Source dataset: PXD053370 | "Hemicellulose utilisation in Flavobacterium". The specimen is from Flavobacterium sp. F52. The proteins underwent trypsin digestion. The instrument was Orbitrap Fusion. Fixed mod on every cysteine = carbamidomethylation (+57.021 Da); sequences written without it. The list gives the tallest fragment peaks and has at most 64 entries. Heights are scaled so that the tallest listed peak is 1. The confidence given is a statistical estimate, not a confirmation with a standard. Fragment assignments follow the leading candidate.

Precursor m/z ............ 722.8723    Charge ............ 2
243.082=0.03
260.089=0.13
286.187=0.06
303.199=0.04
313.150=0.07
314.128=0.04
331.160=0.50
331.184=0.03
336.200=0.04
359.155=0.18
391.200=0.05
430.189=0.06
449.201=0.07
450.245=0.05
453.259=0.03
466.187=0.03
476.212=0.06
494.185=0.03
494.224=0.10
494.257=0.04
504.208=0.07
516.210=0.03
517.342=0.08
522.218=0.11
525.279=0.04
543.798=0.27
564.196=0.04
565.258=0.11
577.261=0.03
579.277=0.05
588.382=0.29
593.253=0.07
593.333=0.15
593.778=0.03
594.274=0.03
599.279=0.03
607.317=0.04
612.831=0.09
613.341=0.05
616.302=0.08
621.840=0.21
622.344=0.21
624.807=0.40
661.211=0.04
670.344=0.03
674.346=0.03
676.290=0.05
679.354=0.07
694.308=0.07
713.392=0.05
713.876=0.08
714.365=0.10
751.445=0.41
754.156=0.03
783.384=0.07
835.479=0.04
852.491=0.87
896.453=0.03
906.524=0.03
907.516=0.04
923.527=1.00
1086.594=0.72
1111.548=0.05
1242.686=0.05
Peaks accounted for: b3 at 260.09; y2-NH3 at 286.19; a4 at 331.16; b4 at 359.16; y8-H2O++ at 453.26; a5 at 494.22; b5-H2O at 504.21; y4 at 517.34; b5 at 522.22; y9++ at 543.80; a6 at 565.26; y5 at 588.38; b6 at 593.25; y10++ at 593.33; y11-H2O++ at 612.83; y11-NH3++ at 613.34; y11++ at 621.84; y11++ 13C at 622.34; y12-H2O++ at 670.34; b7-H2O at 676.29; y12++ at 679.35; b7 at 694.31; p-H2O++ at 713.88; p-NH3++ at 714.37; y6 at 751.45; y7 at 852.49; y8 at 923.53; y9 at 1086.59; y11 at 1242.69
Candidate peptides: {"SDGVYATYATLKR": "very high"}
Elemental formula: C64H101N17O21 | Calculated mass: 1443.7358 Da | Mass error: -4.0 ppm | Order not shown by the fragments: T10-R13